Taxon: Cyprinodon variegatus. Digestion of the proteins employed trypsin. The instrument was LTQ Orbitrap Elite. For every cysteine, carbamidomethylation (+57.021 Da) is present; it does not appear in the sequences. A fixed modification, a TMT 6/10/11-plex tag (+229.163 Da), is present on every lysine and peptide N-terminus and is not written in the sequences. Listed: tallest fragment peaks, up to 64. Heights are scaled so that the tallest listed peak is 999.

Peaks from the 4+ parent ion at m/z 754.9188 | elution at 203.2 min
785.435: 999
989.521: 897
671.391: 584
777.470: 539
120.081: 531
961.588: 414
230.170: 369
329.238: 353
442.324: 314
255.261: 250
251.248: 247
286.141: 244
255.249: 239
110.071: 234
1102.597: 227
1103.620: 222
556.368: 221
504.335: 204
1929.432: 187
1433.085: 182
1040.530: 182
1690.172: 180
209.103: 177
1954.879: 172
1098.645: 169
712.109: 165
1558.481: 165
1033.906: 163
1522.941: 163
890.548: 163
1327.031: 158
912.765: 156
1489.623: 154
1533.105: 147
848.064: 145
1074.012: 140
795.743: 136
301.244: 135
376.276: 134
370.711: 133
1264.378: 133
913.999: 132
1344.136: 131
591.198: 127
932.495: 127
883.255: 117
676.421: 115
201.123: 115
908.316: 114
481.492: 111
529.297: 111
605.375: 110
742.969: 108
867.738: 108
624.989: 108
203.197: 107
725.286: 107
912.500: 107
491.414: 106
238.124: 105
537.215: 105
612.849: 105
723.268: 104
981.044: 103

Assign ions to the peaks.
376.276	y1 +K
504.335	y2 +Q
605.375	y3 +T
676.421	y4 +A
777.470	y5 +T
890.548	y6 +I
961.588	y7 +A
1098.645	y8 +H
329.238	b1 +V
442.324	b2 +I
556.368	b3 +N
671.391	b4 +D
785.435	b5 +N
932.495	b6 +F
989.521	b7 +G
1102.597	b8 +I
301.244	a1
201.123	int. TV
209.103	int. HA
286.141	int. VEG
110.071	imm. H
120.081	imm. F
230.170	cleaved tag

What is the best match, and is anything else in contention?
VINDNFGIVEGLMSTVHAITATQK (0.99)

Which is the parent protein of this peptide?
Glyceraldehyde-3-phosphate dehydrogenase (A0A3Q2G876), residues 161 to 184.